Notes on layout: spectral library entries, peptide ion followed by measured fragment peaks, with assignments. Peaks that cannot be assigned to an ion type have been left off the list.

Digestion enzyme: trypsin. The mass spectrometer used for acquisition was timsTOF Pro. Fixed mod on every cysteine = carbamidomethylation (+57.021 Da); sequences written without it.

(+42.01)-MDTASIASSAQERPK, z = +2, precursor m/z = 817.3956
289.085(0.02) b2+
372.122(0.06) b3-H2O+
390.132(0.06) b3+
400.266(0.02) y3+
443.157(0.12) b4-H2O+
461.168(0.11) b4+
511.299(0.01) y4-H2O+
529.304(0.02) y4+
530.187(0.16) b5-H2O+
548.200(0.07) b5+
587.312(0.04) y11++
622.833(0.02) y12++
643.272(0.09) b6-H2O+
657.363(0.03) y5+
661.282(0.03) b6+
673.350(0.02) y13++
673.857(0.03) y13++ isotope
728.400(0.07) y6+
815.436(0.04) y7+
902.468(0.18) y8+
973.502(0.29) y9+
1086.590(0.08) y10+
1173.622(0.07) y11+
1244.655(0.05) y12+
1327.703(0.04) y13-H2O+
1633.779(1.00) p+
Est. probability: 0.99

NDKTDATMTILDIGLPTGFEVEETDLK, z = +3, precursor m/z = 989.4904
537.249(0.03) b10-H2O++
546.255(0.04) b10++
605.311(0.02) y5+
734.359(0.05) y6+
746.332(0.04) b7+
792.899(0.09) b15-H2O++
833.430(0.02) y7+
877.366(0.03) b8+
929.474(0.02) b18++
960.416(0.06) b9-H2O+
962.463(0.03) y8+
978.416(0.05) b9+
1091.500(0.06) b10+
1166.551(0.02) y10+
1167.560(0.02) y10+ isotope
1204.584(0.08) b11+
1301.595(0.03) b12-H2O+
1319.613(0.32) b12+
1364.656(1.00) y12+
1404.700(0.07) a13+
1432.698(0.12) b13+
1461.720(0.05) a14+
1471.704(0.22) b14-H2O+
1477.742(0.08) y13+
1489.719(0.44) b14+
1534.770(0.10) y14+
1574.805(0.09) a15+
1602.802(0.30) b15+
1647.854(0.05) y15+
1800.906(0.03) b17+
2134.019(0.02) b20+
2491.189(0.03) b23+
2966.441(0.19) p+
Est. probability: 0.99

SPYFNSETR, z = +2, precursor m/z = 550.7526
233.128(0.05) internal PY-CO
259.138(0.02) y2-NH3+
261.120(0.04) internal PY
276.164(0.10) y2+
283.143(0.06) internal YF-CO
311.135(0.02) internal YF
330.143(0.05) b3-H2O+
348.155(0.04) b3+
589.253(0.14) y5-NH3+
606.280(0.44) y5+
736.324(0.18) y6-NH3+
753.349(1.00) y6+
898.391(0.11) y7-H2O+
916.412(0.76) y7+
1013.455(0.03) y8+
Est. probability: 0.99

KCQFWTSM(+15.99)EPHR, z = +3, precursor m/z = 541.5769
289.136(0.06) b2+
392.203(0.26) y3-NH3+
400.167(0.07) b3-NH3+
409.229(1.00) y3+
417.188(0.11) b3+
436.162(0.24) internal CQF
520.261(0.14) y4-H2O+
536.260(0.13) a4+
538.274(0.40) y4+
564.262(0.47) b4+
621.311(0.46) y5-CH4SO+
667.296(0.09) y5-H2O+
685.308(0.42) y5+
708.340(0.68) y6-CH4SO+
722.342(0.14) a5+
750.332(0.16) b5+
755.313(0.08) y6-NH3+
772.337(0.63) y6+
809.390(0.67) y7-CH4SO+
833.371(0.12) b6-H2O+
851.377(0.07) b6+
873.385(0.74) y7+
920.403(0.07) b7-H2O+
995.463(0.25) y8-CH4SO+
1059.463(0.08) y8+
Est. probability: 0.99